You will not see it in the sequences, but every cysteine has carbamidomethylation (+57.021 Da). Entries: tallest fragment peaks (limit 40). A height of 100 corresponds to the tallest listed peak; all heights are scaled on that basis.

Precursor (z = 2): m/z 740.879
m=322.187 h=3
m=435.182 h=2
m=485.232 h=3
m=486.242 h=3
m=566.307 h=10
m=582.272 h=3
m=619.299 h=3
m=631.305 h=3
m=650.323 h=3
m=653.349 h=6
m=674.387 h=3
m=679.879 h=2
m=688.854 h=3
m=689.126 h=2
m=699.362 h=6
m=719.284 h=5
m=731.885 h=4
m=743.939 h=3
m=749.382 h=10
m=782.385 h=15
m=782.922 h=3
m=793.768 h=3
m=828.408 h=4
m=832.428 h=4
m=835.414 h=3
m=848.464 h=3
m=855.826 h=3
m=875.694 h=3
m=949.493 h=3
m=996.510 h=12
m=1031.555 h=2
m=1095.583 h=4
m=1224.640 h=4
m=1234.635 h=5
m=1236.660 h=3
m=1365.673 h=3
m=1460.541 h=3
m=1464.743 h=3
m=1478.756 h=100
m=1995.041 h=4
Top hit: GAQEVK[hydroxyisobutyryl]ESPFFR (prob. 90%)
PTMs: hydroxyisobutyrylation on K6
Formula: C67H101N17O21
Theoretical neutral mass: 1479.7358 Da
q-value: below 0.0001
Protein match: Beta-adrenergic receptor kinase 1 (Grk2, Q99MK8)
Protein positions: 443-454
Precursor neutral mass: 1479.743 Da
Residues whose order the peaks leave open: G1-Q3, P9-F10, F11-R12
Peak labels: {"y2": 322.19, "b5": 485.23, "y4": 566.31, "y5": 653.35, "b6": 699.36, "y6": 782.39, "b7": 828.41, "y7": 996.51, "y8": 1095.58, "y9": 1224.64}

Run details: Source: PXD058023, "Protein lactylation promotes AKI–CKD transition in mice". In terms of species, the sample is from Mus musculus. Kidney tissue ground in liquid nitrogen and lysed in 8 M urea with deacetylase inhibitors (NAM, TSA). Proteins reduced with DTT, alkylated with iodoacetamide and digested with trypsin. Lactyl-lysine peptides enriched, analysed by LC-MS/MS on a timsTOF Pro. Sample conditions: material: kidney. The digest was prepared with trypsin. The instrument was timsTOF Pro. These are deconvoluted peaks, so an ion of higher charge, the precursor included, can appear at its 1+ m/z.